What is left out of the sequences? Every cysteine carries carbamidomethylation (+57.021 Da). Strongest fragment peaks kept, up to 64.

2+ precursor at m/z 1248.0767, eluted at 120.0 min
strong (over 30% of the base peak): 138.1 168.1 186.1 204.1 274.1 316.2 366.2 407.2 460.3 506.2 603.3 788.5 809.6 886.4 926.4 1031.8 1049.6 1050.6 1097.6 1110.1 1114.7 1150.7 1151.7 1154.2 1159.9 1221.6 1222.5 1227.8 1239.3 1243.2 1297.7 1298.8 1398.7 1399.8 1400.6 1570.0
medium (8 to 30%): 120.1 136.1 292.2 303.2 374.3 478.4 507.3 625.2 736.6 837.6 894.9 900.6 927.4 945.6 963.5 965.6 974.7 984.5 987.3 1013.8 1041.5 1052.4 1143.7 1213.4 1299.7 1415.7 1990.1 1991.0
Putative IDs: {"DYAGVFSDAGLTFTSSSGQQTAQR as its M+1 isotope": "moderate, 80%", "DYAGVFSDAGLTFTSSSGQ[Deamidated]QTAQR": "very weak, 5%"}
Deamidation and a 13C precursor both add about 1 Da.
Source protein: Complement C3 (C3, P01024); Taxon: Homo sapiens; Observed mass: 2494.139 Da (M+1 peak)
Fragment assignments, taking the likeliest candidate: F immonium (120.1); Y immonium (136.1); y2+ (303.2); y3+ (374.3); b4+ (407.2); a5+ (478.4); b5+ (506.2); y5+ (603.3); a6+ (625.2); y7+ (788.5); b8-H2O+ (837.6); b9+ (926.4); b9+ 13C (927.4); y9-NH3+ (945.6); b10-H2O+ (965.6); y10+ (1049.6); y11+ (1150.7); y11+ 13C (1151.7); y12+ (1297.7); y12+ 13C (1298.8); y13+ (1398.7)

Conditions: Sample: Homo sapiens. Digestion enzyme: trypsin. Fragmentation by HCD; spectra measured on Orbitrap Fusion. MS2 resolution: low (0.5 m/z tolerance).